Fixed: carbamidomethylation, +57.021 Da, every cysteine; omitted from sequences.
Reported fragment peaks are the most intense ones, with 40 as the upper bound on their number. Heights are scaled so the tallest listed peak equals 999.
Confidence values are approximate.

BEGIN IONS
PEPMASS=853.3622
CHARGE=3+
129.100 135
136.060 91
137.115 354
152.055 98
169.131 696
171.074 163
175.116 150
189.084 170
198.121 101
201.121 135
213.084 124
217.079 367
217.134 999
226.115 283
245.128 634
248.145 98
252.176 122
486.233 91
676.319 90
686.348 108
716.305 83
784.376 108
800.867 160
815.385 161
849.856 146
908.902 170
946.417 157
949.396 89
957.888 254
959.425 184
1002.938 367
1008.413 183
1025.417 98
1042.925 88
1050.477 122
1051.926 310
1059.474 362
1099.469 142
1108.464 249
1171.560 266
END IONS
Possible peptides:
1) LMLSTSEYS[+79.9663]QS[+79.9663]PKMESLSSHR (prob. 85%)
2) LMLSTSEY[+79.9663]SQS[+79.9663]PKMESLSSHR (prob. 5%)
Mods: phosphorylation on S9 and phosphorylation on S11
Calculated monoisotopic mass: 2557.0631 Da
Error: +0.6 ppm
Cleavages seen: 7 of 20
Source protein: TP53-binding protein 1 (TP53BP1, Q12888)
Protein positions: 515-535
Order not shown by the fragments: L1-M2, L3-S11, P12-K13, S16-L17, S18-H20
Ion assignments, assuming the first:
- int(ST-H2O), 171.07
- y1, 175.12
- int(ST), 189.08
- int(LS), 201.12
- int(SE), 217.08
- a2, 217.13
- b2, 245.13
- y4, 486.23
- y6, 686.35
- y7, 815.39
- y14-H3PO4(2+), 849.86
- y8, 946.42
- y16-H3PO4(2+), 957.89
- y17-H3PO4(2+), 1008.41
- y18-H3PO4(2+), 1051.93
- y19-H3PO4(2+), 1108.46
- y10, 1171.56

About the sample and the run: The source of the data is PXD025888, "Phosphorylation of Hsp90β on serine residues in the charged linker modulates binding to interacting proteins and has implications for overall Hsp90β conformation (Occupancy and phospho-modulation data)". Organism: Homo sapiens. What were the spectra measured on? Orbitrap Fusion.